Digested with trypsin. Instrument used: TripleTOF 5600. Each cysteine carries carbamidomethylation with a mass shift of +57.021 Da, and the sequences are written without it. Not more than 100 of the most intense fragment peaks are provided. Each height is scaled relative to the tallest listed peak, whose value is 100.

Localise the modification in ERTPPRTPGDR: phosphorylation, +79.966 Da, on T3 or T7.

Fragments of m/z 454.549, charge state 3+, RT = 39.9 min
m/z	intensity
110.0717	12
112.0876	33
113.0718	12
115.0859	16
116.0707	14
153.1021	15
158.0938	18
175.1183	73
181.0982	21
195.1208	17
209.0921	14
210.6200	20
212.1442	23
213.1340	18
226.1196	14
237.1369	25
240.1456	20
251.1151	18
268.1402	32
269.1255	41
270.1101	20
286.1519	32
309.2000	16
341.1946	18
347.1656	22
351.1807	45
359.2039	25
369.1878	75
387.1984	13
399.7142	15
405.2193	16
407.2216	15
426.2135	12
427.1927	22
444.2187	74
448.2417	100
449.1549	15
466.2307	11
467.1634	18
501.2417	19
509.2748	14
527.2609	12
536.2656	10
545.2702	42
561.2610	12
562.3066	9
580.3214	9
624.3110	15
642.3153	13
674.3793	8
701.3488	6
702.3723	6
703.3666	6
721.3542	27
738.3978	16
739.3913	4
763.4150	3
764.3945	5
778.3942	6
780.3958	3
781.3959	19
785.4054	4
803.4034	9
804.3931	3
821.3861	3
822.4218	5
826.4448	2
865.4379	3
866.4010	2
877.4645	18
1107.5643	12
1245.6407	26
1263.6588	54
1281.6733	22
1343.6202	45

Compatible with y7^2 at 399.7142, y8^2 at 448.2417 and b3 at 467.1634: T3. Not compatible: T7. The site is T3, and the peptide is written ERT(+79.97)PPRTPGDR.

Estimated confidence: 99%
Fragment matches: 112.0876 Imm-R-NH3 | 158.0938 y1-NH3 | 175.1183 y1 | 268.1402 b2-H2O | 269.1255 b2-NH3 | 270.1101 internal PGD | 286.1519 b2 | 347.1656 y3 | 369.1878 b3-H3PO4 | 399.7142 y7^2 | 426.2135 y4-H2O | 427.1927 y4-NH3 | 444.2187 y4 | 448.2417 y8^2 | 449.1549 b3-H2O | 467.1634 b3 | 527.2609 y5-H2O | 545.2702 y5 | 624.3110 internal PRTPGD | 781.3959 y7-NH3 | 877.4645 y8-H2O